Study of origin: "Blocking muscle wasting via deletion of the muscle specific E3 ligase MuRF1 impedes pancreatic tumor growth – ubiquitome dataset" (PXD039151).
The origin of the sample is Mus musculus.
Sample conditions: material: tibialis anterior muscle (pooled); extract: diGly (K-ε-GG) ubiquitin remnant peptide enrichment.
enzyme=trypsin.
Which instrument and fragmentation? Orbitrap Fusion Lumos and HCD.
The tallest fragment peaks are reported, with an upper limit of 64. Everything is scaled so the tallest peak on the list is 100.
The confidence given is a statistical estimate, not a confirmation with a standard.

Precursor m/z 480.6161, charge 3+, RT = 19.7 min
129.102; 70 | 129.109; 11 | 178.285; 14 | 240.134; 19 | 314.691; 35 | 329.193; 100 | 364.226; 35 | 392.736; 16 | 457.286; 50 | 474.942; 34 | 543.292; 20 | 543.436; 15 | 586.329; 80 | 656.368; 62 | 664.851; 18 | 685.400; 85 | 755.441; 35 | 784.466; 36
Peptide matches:
* KDGK(gg)IVVEKPGR - probable, 95%
Theoretical neutral mass: 1438.8256 Da
Matched intensity: 70%
Backbone bonds with an ion: 6 of 11
Observed mass: 1438.826 Da
Annotated peaks: 329.193: y3, 392.736: y7++, 457.286: y4, 474.942: prec-NH3+++, 543.292: b4, 586.329: y5, 656.368: b5, 685.400: y6, 755.441: b6, 784.466: y7